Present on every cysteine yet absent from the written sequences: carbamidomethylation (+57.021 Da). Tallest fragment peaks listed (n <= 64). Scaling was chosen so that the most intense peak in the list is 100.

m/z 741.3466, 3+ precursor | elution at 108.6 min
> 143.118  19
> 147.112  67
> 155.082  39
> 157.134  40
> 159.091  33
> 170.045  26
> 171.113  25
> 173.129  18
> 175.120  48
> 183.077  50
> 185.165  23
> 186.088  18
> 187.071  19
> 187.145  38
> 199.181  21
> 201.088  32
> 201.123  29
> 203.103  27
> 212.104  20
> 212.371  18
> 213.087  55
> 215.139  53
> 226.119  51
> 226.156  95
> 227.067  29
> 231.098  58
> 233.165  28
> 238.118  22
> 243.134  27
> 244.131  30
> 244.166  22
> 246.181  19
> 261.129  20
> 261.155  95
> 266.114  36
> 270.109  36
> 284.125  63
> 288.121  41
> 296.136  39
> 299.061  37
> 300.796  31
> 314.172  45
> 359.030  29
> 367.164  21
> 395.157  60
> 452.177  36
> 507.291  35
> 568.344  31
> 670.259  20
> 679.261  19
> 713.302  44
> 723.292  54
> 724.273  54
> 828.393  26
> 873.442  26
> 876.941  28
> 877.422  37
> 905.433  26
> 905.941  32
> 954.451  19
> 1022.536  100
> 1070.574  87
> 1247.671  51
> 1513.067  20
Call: (pyro)-QATEGPCTM(ox)PKPGVFDFVNK
Confidence: secure, 99%
Calculated mass: 2221.0184 Da | Intensity explained: 36% | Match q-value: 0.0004 | Source protein: Enoyl-CoA delta isomerase 2 (Eci2, Q5XIC0) | Observed mass: 2221.018 Da | Residues whose order the peaks leave open: Q1-A2, C7-M9, P10-K11, P12-D16, F17-V18
Assigned peaks: 147.112 -> y_1+, 155.082 -> a_2+, 183.077 -> b_2+, 244.131 -> y_2-NH3+, 261.155 -> y_2+, 266.114 -> b_3-H2O+, 270.109 -> int TEG-H2O, 284.125 -> b_3+, 288.121 -> int TEG, 395.157 -> b_4-H2O+, 452.177 -> b_5-H2O+, 507.291 -> y_4+, 828.393 -> y_14++, 876.941 -> y_15++, 905.433 -> y_16++, 905.941 -> y_16++ 13C, 1022.536 -> y_9+, 1247.671 -> y_11+

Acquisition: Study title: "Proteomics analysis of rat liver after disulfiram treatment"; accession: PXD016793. The sample originates from Rattus norvegicus. The sample: strain: Sprague-Dawley; material: liver; treatment: disulfiram; dose: 100 mg/kg body weight; medium: standard diet; time: 12 weeks. Proteolysis was carried out with trypsin. Instrument = Q Exactive; fragmentation = HCD.